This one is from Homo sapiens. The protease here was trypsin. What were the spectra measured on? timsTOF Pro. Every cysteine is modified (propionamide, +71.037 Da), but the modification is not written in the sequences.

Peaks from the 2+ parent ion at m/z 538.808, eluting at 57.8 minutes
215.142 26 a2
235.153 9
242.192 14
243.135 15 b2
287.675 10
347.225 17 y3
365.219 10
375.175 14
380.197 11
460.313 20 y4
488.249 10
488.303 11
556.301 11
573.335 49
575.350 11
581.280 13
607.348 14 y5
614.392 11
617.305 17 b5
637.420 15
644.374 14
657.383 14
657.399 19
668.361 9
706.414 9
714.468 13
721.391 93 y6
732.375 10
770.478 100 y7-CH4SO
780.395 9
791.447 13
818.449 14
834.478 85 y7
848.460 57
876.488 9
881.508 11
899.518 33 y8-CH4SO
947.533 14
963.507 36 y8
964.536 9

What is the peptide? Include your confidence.
LELNM[Oxidation]LSLK - 99%

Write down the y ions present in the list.
y3, y4, y5, y6, y7 and y8.

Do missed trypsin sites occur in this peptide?
Zero missed sites.

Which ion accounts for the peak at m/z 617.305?
Ion b5 is the peak at m/z 617.305: the first 5 residues (LELNM), charge 1+.